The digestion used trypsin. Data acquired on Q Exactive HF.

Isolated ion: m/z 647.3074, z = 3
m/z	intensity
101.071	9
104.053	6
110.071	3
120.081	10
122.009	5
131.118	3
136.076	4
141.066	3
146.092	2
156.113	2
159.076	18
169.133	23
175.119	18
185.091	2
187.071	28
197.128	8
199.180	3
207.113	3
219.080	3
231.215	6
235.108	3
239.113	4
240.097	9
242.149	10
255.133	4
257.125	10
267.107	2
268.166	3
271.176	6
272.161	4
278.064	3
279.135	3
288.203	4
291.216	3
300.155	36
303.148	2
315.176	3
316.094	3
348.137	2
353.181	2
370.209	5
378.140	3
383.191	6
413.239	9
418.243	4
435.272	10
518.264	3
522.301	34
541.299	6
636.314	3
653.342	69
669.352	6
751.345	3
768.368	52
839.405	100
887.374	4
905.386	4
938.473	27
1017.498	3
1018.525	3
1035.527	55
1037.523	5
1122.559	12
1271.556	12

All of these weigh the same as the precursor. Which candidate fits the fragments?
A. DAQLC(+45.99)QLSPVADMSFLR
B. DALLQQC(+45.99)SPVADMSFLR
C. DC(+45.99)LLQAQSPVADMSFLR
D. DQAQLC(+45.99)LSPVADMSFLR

B fits best.

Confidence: confident, 99%
Ion assignments: 839.405 (y7); 653.342 (y5); 1035.527 (y9); 768.368 (y6); 300.155 (b3); 522.301 (y4); 187.071 (b2); 938.473 (y8); 169.133 (internal PV-CO); 175.119 (y1); 159.076 (a2); 1122.559 (y10); 1271.556 (y11); 257.125 (internal QQ); 435.272 (y3); 120.081 (imm. F); 242.149 (internal LQ); 413.239 (b4); 101.071 (imm. Q); 197.128 (internal PV); 271.176 (y2-NH3); 383.191 (internal PVAD); 541.299 (b5); 104.053 (imm. M); 669.352 (b6); 370.209 (internal LQQ); 887.374 (b8-H2O); 905.386 (b8); 288.203 (y2); 418.243 (y3-NH3); 272.161 (a3); 268.166 (internal PVA); 219.080 (internal MS); 207.113 (internal SF-CO); 235.108 (internal SF); 518.264 (y9^2); 636.314 (y5-NH3); 278.064 (internal QC(+45.99)); 751.345 (y6-NH3); 185.091 (internal SP)